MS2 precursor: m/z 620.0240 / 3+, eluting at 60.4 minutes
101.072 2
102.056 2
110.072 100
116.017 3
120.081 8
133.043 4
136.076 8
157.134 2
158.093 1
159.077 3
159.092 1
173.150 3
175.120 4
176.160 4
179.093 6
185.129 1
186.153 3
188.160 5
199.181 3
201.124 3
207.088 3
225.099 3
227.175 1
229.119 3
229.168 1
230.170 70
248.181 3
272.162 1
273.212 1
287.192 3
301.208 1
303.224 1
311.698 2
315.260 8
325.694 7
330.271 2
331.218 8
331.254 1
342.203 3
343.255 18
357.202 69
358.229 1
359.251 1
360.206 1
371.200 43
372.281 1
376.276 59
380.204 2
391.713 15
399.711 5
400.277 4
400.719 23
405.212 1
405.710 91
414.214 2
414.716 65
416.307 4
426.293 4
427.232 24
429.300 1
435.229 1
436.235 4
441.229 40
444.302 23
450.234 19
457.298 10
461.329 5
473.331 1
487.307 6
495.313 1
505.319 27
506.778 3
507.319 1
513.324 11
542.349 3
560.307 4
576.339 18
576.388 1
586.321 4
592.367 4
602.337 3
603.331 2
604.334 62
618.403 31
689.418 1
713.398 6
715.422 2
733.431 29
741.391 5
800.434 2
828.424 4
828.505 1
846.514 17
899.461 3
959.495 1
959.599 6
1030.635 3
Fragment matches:
| m/z | ion |
|---|---|
| 376.276 | y1 +K(tmt) |
| 505.319 | y2 +E |
| 618.403 | y3 +L |
| 733.431 | y4 +D |
| 846.514 | y5 +L |
| 959.599 | y6 +L |
| 1030.635 | y7 +A |
| 343.255 | b1 +(tmt)-I |
| 444.302 | b2 +T |
| 604.334 | b3 +C(cam) |
| 741.391 | b4 +H |
| 371.200 | b4^2 |
| 828.424 | b5 +S |
| 414.716 | b5^2 |
| 899.461 | b6 +A |
| 450.234 | b6^2 |
| 506.778 | b7^2 +L |
| 359.251 | y1-NH3 |
| 487.307 | y2-H2O |
| 715.422 | y4-H2O |
| 828.505 | y5-H2O |
| 426.293 | b2-H2O |
| 586.321 | b3-H2O |
| 405.710 | b5-H2O^2 |
| 441.229 | b6-H2O^2 |
| 315.260 | a1 |
| 416.307 | a2 |
| 576.339 | a3 |
| 713.398 | a4 |
| 800.434 | a5 |
| 157.134 | internal AL-CO |
| 159.077 | internal SA |
| 185.129 | internal AL |
| 199.181 | internal LL-CO |
| 201.124 | internal LD-CO |
| 207.088 | internal HS-H2O |
| 225.099 | internal HS |
| 227.175 | internal LL |
| 229.119 | internal LD |
| 272.162 | internal SAL |
| 342.203 | internal LLD |
| 102.056 | imm E |
| 110.072 | imm H |
| 133.043 | imm C(cam) |
| 230.170 | whole tag |
Ranking:
- (tmt)-ITC(cam)HSALLDLEK(tmt) | 99%
Modifications: a TMT 6/10/11-plex tag on the N-terminus, carbamidomethylation on C3 and a TMT 6/10/11-plex tag on K12
Precursor mass error: +3.6 ppm
Explained intensity: 74%
Cleavages seen: 11 of 11
From protein: Nondiscriminating glutamyl-tRNA synthetase EARS2, mitochondrial (Ears2, Q9CXJ1)
Organism: Mus musculus
Order not fixed by the main ion series: none

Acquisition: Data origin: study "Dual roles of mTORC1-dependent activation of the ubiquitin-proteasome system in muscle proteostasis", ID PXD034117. Organism: Mus musculus. Sample conditions: material: skeletal muscle. Digestion enzyme: trypsin. MS instrument: Q Exactive HF.